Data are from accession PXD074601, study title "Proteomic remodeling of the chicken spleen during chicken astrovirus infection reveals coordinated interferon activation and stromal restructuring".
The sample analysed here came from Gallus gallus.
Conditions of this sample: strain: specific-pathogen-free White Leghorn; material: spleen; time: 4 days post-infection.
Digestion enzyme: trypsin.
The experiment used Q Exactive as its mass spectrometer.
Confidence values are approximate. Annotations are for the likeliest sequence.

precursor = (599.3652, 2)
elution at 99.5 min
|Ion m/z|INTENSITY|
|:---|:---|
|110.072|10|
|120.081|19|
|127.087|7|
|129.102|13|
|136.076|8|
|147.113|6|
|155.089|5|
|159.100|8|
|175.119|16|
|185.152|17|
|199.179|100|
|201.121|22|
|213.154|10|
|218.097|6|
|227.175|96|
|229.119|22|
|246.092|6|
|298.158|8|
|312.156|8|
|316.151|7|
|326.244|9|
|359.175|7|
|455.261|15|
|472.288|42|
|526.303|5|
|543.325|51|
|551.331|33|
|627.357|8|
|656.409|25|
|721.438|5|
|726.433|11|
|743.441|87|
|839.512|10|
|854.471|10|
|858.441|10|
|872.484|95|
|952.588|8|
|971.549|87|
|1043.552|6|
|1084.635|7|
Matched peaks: y(1) 175.119 | a(2) 199.179 | b(2) 227.175 | int. VE 229.119 | int. VES 316.151 | b(3) 326.244 | y(4)-NH3 455.261 | y(4) 472.288 | y(5)-NH3 526.303 | y(5) 543.325 | y(6) 656.409 | b(7) 726.433 | y(7) 743.441 | y(8)-H2O 854.471 | y(8) 872.484 | y(9) 971.549 | y(10) 1084.635
Peptide candidates:
1. LLVESIAPSIR | firm
Elemental formula: C54H96N14O16; Calculated monoisotopic mass: 1196.7129 Da; Mass error: +2.5 ppm; Matched intensity: 74%; Source protein: Extended synaptotagmin-1 (ESYT1, A0A8V1A0A0); Organism: Gallus gallus; Order taken from the database: P8-I10